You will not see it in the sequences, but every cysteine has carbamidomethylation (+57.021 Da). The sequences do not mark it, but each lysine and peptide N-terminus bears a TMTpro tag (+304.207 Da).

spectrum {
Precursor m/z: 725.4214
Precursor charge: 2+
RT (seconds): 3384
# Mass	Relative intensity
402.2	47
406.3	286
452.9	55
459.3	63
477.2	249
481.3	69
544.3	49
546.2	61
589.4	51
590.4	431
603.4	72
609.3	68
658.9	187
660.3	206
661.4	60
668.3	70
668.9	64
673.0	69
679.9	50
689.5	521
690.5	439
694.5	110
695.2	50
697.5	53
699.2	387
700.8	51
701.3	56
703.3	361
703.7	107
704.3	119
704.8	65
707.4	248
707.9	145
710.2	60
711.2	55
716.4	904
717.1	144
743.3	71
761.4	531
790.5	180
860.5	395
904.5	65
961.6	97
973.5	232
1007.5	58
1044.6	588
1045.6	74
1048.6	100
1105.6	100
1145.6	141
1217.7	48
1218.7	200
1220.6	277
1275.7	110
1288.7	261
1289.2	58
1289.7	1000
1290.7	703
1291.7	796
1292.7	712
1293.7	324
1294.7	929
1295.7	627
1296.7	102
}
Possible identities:
- TALVTGGGSGIGR 99%
Mods: only the fixed ones | Error: +0.7 ppm | Share of listed intensity explained: 38% | Bonds covered: 12 of 12 | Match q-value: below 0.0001 | Organism: Streptomyces formicae | Residues the ladder does not order: none
Fragment assignments:
402.2,y4
406.3,b1
459.3,b2-18
477.2,b2
546.2,y6
590.4,b3
603.4,y7
660.3,y8
689.5,b4
716.4,precursor-18^2+
743.3,y9-18
761.4,y9
790.5,b5
860.5,y10
904.5,b7
961.6,b8
973.5,y11
1044.6,y12
1045.6,y12 13C
1048.6,b9
1105.6,b10
1218.7,b11
1275.7,b12

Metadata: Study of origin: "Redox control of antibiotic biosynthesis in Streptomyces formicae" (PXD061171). Derived from Streptomyces formicae. The sample: material: whole-cell biomass; medium: SFM agar; time: 5 days growth. Cleaved with trypsin. Instrument = Orbitrap Eclipse; fragmentation = CID. MS2 resolution: low (0.5 m/z tolerance).